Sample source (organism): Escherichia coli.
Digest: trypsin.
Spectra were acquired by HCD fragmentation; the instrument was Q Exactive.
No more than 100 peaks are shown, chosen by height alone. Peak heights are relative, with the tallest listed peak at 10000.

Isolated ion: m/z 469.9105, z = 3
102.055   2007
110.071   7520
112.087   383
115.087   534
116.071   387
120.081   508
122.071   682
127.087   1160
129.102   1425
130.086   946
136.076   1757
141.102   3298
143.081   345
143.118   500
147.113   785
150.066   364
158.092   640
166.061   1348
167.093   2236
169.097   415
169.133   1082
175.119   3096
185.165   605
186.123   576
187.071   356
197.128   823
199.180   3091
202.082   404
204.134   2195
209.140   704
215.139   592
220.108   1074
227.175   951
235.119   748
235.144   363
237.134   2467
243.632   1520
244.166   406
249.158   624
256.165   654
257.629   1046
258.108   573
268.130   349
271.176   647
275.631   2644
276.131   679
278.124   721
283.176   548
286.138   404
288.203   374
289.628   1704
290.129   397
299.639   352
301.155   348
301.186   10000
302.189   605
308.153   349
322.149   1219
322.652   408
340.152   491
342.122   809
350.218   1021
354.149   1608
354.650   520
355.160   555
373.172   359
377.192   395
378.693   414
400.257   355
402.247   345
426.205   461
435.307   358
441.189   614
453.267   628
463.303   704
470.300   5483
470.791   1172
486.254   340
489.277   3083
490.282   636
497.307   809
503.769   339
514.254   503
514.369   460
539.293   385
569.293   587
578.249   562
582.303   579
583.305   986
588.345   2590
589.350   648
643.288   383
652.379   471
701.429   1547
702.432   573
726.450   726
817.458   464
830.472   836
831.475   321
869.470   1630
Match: [+57.0215]-HM[+15.9949]VHELVSNLR
Confidence: 0.50
Runners-up: H[+57.0215]M[+15.9949]VHELVSNLR, 0.40
Same sequence; the site is what is uncertain.
Species: Escherichia coli | Measured neutral mass: 1406.710 Da
Assignments under the best match: {"102.055": "imm(E)", "110.071": "imm(H)", "112.087": "imm(R-NH3)", "158.092": "y1-NH3+", "167.093": "a1+", "175.119": "y1+", "271.176": "y2-NH3+", "278.124": "b2-CH4SO+", "288.203": "y2+", "289.628": "b4++", "290.129": "b4++ iso1", "342.122": "b2+", "354.149": "b5++", "354.650": "b5++ iso1", "377.192": "b3-CH4SO+", "402.247": "y3+", "441.189": "b3+", "489.277": "y4+", "490.282": "y4+ iso1", "514.254": "b4-CH4SO+", "578.249": "b4+", "588.345": "y5+", "589.350": "y5+ iso1", "701.429": "y6+", "702.432": "y6+ iso1", "830.472": "y7+", "831.475": "y7+ iso1"}